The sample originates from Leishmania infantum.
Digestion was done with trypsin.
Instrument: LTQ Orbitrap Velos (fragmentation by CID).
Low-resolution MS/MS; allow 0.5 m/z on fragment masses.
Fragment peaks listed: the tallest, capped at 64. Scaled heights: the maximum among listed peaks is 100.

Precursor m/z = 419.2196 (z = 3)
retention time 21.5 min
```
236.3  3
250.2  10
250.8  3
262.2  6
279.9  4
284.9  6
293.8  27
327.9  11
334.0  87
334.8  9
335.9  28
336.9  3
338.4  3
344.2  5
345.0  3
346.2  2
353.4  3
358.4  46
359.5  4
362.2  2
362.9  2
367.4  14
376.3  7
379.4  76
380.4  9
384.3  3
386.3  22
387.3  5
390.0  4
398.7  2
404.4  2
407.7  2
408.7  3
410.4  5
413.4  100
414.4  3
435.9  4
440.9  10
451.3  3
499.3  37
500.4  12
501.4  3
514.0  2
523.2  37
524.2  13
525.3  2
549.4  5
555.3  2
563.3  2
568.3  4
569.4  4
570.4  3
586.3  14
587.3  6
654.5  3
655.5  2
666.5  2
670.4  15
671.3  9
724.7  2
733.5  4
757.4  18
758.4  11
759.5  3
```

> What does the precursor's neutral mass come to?
The value is 1254.637 Da, the product of (m/z − 1.00728) and 3.

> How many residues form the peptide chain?
A total of 11 residues.

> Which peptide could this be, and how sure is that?
RGTAISFFNDK
Est. probability: 99%
Other candidates: nothing close

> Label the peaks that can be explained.
y2 = 262.2, y3 = 376.3, y4 = 523.2, y5 = 670.4, y5++ = 335.9, y6 = 757.4, y6++ = 379.4, y7++ = 435.9, b4 = 386.3, b5 = 499.3, b5++ = 250.2, b6 = 586.3, b6++ = 293.8, b7 = 733.5, b7++ = 367.4, b8++ = 440.9, b10++ = 555.3, b7-H2O++ = 358.4, precursor-H2O+++ = 413.4, b4 iso1 = 387.3, b5 iso1 = 500.4, y4 iso1 = 524.2, b6 iso1 = 587.3, y6 iso1 = 758.4

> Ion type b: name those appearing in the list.
b4, b5, b6, b7, b8 and b10.